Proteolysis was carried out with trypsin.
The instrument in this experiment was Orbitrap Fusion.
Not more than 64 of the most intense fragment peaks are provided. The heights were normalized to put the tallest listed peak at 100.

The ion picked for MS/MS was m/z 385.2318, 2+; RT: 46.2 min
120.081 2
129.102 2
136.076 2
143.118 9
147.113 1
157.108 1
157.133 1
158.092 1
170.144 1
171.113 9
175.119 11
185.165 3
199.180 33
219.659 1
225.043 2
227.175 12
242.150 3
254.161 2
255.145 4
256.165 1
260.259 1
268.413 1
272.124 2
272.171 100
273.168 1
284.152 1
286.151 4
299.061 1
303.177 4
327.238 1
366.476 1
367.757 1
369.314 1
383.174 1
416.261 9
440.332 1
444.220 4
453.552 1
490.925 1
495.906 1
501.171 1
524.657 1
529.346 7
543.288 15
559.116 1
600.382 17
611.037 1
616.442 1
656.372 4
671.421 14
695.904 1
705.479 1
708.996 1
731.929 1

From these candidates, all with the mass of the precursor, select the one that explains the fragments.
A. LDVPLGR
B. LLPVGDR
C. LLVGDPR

Option C, LLVGDPR.

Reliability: 99%
Marked peaks: 157.108 = y1-H2O+ | 158.092 = y1-NH3+ | 175.119 = y1+ | 199.180 = a2+ | 227.175 = b2+ | 254.161 = y2-H2O+ | 255.145 = y2-NH3+ | 272.124 = internal VGD | 272.171 = y2+ | 444.220 = y4+ | 543.288 = y5+ | 656.372 = y6+